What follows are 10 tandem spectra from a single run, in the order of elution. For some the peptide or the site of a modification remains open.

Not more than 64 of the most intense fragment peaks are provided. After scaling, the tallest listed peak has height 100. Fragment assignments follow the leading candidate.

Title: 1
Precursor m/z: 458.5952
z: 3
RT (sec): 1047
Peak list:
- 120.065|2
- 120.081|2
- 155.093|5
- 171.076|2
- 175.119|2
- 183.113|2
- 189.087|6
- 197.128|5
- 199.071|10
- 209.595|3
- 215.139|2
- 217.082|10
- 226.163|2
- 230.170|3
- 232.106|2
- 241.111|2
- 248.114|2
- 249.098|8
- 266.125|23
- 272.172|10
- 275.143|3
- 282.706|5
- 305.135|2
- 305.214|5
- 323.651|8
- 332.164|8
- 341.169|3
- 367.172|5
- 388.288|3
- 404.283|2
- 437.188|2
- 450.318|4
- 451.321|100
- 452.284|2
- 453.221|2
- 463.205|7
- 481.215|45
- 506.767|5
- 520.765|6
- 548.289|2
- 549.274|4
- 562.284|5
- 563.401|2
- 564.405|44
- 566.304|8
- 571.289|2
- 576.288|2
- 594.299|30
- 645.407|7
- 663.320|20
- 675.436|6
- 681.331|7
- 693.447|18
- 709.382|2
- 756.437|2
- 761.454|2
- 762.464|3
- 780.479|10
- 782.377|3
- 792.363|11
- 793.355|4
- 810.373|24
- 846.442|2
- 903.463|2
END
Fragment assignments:
y1: 451.321
y1 2+: 226.163
y2: 564.405
y2 2+: 282.706
y3: 693.447
y4: 780.479
b2: 266.125
b3: 367.172
b4: 481.215
b4 2+: 241.111
b5: 594.299
b6: 681.331
b6 2+: 341.169
b7: 810.373
y3-H2O: 675.436
y4-H2O: 762.464
b2-H2O: 248.114
b2-NH3: 249.098
b4-H2O: 463.205
b4-H2O 2+: 232.106
b5-H2O: 576.288
b6-H2O: 663.320
b6-H2O 2+: 332.164
b7-H2O: 792.363
b7-NH3: 793.355
a4: 453.221
a5: 566.304
a7: 782.377
int. SE-CO: 189.087
int. SE-H2O: 199.071
int. SE: 217.082
whole tag: 305.214
Assignment: HQTNISELK(+304.21) 99%

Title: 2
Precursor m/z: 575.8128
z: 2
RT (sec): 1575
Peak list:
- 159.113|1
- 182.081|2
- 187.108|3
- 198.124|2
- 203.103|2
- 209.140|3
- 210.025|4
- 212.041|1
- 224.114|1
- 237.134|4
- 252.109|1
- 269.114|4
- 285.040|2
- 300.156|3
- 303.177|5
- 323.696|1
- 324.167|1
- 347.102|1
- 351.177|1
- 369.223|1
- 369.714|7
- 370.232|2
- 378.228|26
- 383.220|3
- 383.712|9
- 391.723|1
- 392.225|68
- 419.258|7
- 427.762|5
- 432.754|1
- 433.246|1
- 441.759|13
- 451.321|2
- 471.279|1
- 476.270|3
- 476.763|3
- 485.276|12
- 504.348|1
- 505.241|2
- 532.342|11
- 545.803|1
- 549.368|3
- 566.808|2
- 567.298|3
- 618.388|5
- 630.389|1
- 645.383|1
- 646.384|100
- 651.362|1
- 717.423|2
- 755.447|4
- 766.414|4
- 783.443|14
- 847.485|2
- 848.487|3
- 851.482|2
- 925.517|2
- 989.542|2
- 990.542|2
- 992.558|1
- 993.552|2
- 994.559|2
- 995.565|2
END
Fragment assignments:
y1: 182.081
y2: 269.114
y4: 505.241
b1: 419.258
b2: 532.342
b3: 646.384
b4: 783.443
b4 2+: 392.225
b5 2+: 441.759
b6 2+: 485.276
b4-NH3: 766.414
b4-H2O 2+: 383.220
b4-NH3 2+: 383.712
b5-H2O 2+: 432.754
b5-NH3 2+: 433.246
b6-H2O 2+: 476.270
b6-NH3 2+: 476.763
a2: 504.348
a3: 618.388
a4: 755.447
precursor-H2O 2+: 566.808
precursor-NH3 2+: 567.298
int. VS-CO: 159.113
int. VS: 187.108
int. HV-CO: 209.140
int. NH-CO: 224.114
int. HV: 237.134
int. NH: 252.109
int. HVS: 324.167
int. NHV: 351.177
Assignment: (+304.21)-NLNHVSY 98%

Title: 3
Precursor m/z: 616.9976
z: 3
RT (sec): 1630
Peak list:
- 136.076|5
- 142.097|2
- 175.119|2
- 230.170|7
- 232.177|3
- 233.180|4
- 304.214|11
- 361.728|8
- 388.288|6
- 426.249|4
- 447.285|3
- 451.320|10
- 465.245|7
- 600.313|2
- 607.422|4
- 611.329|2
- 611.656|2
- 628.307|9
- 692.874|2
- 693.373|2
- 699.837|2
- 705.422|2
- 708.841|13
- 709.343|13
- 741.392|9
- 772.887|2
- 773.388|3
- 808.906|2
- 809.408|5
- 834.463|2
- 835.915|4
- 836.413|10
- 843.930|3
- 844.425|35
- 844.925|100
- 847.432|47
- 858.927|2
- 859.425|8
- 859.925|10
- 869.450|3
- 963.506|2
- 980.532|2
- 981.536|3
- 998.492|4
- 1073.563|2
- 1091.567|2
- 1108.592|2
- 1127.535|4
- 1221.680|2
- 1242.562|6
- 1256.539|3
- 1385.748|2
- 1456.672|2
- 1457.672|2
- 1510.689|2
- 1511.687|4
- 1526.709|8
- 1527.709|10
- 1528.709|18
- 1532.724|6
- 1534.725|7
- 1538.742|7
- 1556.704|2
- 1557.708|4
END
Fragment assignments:
y1: 451.320
y2: 607.422
y2 2+: 304.214
y3 2+: 361.728
y4 2+: 426.249
y5: 980.532
y6: 1108.592
y7: 1221.680
y8 2+: 692.874
b1: 465.245
b2: 628.307
b3: 741.392
b4: 869.450
b5: 998.492
b6: 1127.535
b7: 1242.562
b8 2+: 699.837
y3-NH3: 705.422
y4-NH3: 834.463
y5-NH3: 963.506
y6-NH3: 1091.567
a2: 600.313
immonium Y: 136.076
y8 2+ isotope: 693.373
Assignment: (+304.21)-C(+57.02)YIQEEDRK(+304.21) 99%

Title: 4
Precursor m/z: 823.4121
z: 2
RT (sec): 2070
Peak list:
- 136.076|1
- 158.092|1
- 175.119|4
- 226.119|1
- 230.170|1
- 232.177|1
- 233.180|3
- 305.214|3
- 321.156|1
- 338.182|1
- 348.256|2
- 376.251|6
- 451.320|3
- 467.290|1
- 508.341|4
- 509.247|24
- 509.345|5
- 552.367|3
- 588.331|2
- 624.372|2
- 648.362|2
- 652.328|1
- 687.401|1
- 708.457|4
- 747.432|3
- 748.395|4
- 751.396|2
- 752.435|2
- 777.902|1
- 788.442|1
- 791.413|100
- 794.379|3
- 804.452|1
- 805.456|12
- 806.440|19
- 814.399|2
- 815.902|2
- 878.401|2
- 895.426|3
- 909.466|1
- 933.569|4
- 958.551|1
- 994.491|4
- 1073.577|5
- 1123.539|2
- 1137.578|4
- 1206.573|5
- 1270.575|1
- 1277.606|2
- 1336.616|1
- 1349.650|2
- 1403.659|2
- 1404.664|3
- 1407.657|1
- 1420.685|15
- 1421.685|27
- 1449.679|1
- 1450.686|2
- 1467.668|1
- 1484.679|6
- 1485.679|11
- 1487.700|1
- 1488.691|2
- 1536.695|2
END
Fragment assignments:
y1: 175.119
y2: 338.182
y4: 509.247
y7: 794.379
y8: 895.426
y9: 994.491
y10: 1123.539
y11: 1270.575
b1: 376.251
b3: 652.328
b4: 751.396
b6: 909.466
b8: 1137.578
y1-NH3: 158.092
y2-NH3: 321.156
y8-NH3: 878.401
y11-CH4SO: 1206.573
b3-CH4SO: 588.331
b4-CH4SO: 687.401
b5-CH4SO: 788.442
b7-CH4SO: 958.551
b8-CH4SO: 1073.577
a1: 348.256
precursor-CH4SO 2+: 791.413
precursor-H2O 2+: 814.399
immonium Y: 136.076
whole tag: 305.214
Assignment: (+304.21)-AM(+15.99)EVTGLDGNYR 99%

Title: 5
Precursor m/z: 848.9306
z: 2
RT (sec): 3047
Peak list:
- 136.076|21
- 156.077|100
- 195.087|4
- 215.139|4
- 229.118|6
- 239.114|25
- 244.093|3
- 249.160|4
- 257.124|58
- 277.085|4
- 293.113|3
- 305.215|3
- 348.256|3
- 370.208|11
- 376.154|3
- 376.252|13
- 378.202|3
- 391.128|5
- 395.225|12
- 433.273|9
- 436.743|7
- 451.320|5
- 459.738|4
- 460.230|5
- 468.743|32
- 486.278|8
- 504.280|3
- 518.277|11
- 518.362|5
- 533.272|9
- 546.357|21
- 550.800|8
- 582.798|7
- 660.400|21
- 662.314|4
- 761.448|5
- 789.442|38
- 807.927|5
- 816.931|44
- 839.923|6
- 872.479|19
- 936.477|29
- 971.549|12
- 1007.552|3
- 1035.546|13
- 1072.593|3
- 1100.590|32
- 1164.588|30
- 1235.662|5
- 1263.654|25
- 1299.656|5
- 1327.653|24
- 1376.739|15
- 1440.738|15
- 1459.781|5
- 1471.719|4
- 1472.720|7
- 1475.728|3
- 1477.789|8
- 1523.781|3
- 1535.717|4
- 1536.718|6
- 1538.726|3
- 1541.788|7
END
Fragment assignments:
y1: 156.077
y2: 257.124
y3: 370.208
y4: 533.272
y5: 662.314
b1: 376.252
b2: 433.273
b3: 546.357
b4: 660.400
b5: 789.442
b6: 936.477
b7: 1035.546
b8: 1164.588
b9: 1327.653
b10: 1440.738
b11: 1541.788
y2-H2O: 239.114
b6-CH4SO: 872.479
b7-CH4SO: 971.549
b8-CH4SO: 1100.590
b9-CH4SO: 1263.654
b10-CH4SO: 1376.739
b11-CH4SO: 1477.789
b11-H2O: 1523.781
a1: 348.256
a3: 518.362
a5: 761.448
a7: 1007.552
a9: 1299.656
precursor-CH4SO 2+: 816.931
precursor-H2O 2+: 839.923
int. IT: 215.139
int. VE: 229.118
int. NE: 244.093
int. EM(+15.99): 277.085
int. EY: 293.113
int. EM(+15.99)V: 376.154
int. YIT: 378.202
int. NEM(+15.99): 391.128
immonium Y: 136.076
whole tag: 305.215
Assignment: (+304.21)-AGLNEM(+15.99)VEYITH 99%

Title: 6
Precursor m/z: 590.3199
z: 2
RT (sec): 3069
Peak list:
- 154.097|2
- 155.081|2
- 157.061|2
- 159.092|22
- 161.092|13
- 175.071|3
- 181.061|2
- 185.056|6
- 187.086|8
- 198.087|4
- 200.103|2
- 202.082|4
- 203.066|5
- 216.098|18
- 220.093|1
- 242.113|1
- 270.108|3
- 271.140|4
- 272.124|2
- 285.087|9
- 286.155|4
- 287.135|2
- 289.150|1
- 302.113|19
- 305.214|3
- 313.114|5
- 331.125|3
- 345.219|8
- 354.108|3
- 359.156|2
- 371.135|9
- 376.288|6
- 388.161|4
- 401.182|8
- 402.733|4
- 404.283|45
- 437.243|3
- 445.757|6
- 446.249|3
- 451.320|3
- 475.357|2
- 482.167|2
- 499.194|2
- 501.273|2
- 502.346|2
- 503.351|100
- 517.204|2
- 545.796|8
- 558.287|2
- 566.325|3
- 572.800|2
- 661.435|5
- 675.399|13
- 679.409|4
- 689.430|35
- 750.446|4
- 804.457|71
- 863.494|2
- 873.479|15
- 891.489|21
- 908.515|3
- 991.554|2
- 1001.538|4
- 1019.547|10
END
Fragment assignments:
y2: 161.092
y3: 289.150
b1: 404.283
b2: 503.351
b3: 689.430
b4: 804.457
b5: 891.489
b6: 1019.547
y3-H2O: 271.140
y3-NH3: 272.124
y4-NH3: 359.156
b5-H2O: 873.479
b6-H2O: 1001.538
a1: 376.288
a2: 475.357
a3: 661.435
a5: 863.494
a6: 991.554
int. DS-CO: 175.071
int. DS-H2O: 185.056
int. SQ-H2O: 198.087
int. QA: 200.103
int. DS: 203.066
int. SQ: 216.098
int. VW: 286.155
int. SQA: 287.135
int. WD: 302.113
int. DSQ-H2O: 313.114
int. DSQ: 331.125
int. VWD: 401.182
int. WDSQ: 517.204
immonium W: 159.092
whole tag: 305.214
Assignment: (+304.21)-VVWDSQAA 99%

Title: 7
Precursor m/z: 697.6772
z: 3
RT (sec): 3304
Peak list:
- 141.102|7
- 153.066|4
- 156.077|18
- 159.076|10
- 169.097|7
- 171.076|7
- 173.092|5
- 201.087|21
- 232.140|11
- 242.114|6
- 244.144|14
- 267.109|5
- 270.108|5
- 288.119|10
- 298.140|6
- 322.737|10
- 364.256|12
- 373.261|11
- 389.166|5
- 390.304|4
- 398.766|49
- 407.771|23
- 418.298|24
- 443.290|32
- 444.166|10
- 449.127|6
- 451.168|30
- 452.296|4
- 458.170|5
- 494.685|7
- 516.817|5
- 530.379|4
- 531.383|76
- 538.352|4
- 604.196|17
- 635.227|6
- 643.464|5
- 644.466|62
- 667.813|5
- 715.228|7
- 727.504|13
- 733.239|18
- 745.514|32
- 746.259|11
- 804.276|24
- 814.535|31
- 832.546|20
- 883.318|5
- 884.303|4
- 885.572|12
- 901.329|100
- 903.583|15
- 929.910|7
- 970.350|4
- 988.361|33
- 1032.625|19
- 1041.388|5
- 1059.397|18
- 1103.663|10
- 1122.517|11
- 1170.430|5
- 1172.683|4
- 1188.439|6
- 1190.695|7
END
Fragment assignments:
y1: 156.077
y3: 444.166
y4: 604.196
y5: 733.239
y6: 804.276
y7: 901.329
y7 2+: 451.168
y8: 988.361
y8 2+: 494.685
y9: 1059.397
y10: 1188.439
b1: 418.298
b2: 531.383
b3: 644.466
b4: 745.514
b5: 832.546
b6: 903.583
b7: 1032.625
b8: 1103.663
b9: 1190.695
y2-NH3: 267.109
y5-H2O: 715.228
y7-H2O: 883.318
y7-NH3: 884.303
y8-H2O: 970.350
y9-H2O: 1041.388
y10-H2O: 1170.430
b4-H2O: 727.504
b5-H2O: 814.535
b6-H2O: 885.572
b9-H2O: 1172.683
a1: 390.304
int. PA-CO: 141.102
int. SA: 159.076
int. PA: 169.097
int. AE-CO: 173.092
int. AE: 201.087
int. SAE-H2O: 270.108
int. SAE: 288.119
int. PAE: 298.140
int. TSAE: 389.166
int. C(+57.02)C(+57.02)Q: 449.127
int. PAEC(+57.02): 458.170
int. PAEC(+57.02)C(+57.02)Q: 746.259
Assignment: (+304.21)-LIITSAEASPAEC(+57.02)C(+57.02)QH 99%

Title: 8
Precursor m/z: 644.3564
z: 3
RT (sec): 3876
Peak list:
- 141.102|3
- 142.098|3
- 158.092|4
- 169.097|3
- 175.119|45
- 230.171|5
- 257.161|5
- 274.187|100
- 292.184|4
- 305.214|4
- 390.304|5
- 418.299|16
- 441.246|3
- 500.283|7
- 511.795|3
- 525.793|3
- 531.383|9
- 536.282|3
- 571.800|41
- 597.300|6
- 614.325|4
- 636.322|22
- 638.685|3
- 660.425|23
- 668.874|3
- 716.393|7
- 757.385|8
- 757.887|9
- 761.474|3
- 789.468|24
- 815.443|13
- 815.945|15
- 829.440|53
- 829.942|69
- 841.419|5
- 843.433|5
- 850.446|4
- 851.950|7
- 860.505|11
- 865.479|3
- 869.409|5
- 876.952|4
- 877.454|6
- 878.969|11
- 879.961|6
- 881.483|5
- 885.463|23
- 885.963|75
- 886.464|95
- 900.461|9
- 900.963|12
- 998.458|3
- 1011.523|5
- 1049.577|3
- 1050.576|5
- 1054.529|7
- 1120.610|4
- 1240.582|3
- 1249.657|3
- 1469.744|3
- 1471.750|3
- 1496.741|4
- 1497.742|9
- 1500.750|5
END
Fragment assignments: no assignments
Assignment: no reliable match

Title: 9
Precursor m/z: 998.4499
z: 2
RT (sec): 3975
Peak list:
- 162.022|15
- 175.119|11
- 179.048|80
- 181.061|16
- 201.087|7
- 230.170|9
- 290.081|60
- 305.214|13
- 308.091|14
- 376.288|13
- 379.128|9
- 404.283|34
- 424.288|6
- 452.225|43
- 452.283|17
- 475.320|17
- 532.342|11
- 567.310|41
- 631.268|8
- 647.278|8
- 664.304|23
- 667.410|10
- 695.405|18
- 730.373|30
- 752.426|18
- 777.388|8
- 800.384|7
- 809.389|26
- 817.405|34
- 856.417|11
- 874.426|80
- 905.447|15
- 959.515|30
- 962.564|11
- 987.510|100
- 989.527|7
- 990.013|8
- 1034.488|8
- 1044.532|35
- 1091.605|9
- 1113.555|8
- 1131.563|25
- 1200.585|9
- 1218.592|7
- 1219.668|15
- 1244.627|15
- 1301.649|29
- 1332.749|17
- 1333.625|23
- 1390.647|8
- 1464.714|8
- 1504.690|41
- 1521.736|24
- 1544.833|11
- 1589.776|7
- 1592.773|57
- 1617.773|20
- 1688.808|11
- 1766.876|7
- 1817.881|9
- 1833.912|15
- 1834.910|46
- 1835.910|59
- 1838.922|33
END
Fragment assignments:
y1: 179.048
y2: 308.091
y3: 379.128
b1: 452.283
b2: 567.310
b3: 730.373
b4: 817.405
b5: 874.426
b6: 987.510
b7: 1044.532
b8: 1131.563
b9: 1218.592
b10: 1333.625
b11: 1390.647
b12: 1504.690
b13: 1617.773
b14: 1688.808
y2-H2O: 290.081
b5-H2O: 856.417
b8-H2O: 1113.555
b9-H2O: 1200.585
a1: 424.288
a6: 959.515
a13: 1589.776
int. AE: 201.087
whole tag: 305.214
Assignment: (+304.21)-FDYSGIGSSDGNLAEC(+57.02) 99%

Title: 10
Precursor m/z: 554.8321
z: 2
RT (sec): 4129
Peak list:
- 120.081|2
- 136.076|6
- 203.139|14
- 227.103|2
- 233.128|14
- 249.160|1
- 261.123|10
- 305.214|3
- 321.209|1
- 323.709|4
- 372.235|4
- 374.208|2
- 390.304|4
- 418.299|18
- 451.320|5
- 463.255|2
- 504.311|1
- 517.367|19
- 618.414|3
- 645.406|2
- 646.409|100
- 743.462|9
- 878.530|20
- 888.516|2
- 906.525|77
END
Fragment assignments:
y2: 203.139
y4: 463.255
b1: 418.299
b2: 517.367
b3: 646.409
b4: 743.462
b5: 906.525
b5-H2O: 888.516
a1: 390.304
a3: 618.414
a5: 878.530
int. EP: 227.103
int. PY-CO: 233.128
int. PY: 261.123
int. PYI: 374.208
immonium Y: 136.076
whole tag: 305.214
Assignment: (+304.21)-IVEPYIA 98%

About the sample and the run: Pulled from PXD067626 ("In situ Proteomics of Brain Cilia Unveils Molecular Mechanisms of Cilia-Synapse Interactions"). The analysed material came from Mus musculus. Sample conditions: extract: streptavidin-enriched biotinylated proteins; fraction: fraction 4. The protease used was trypsin. For these spectra the fragmentation method was HCD.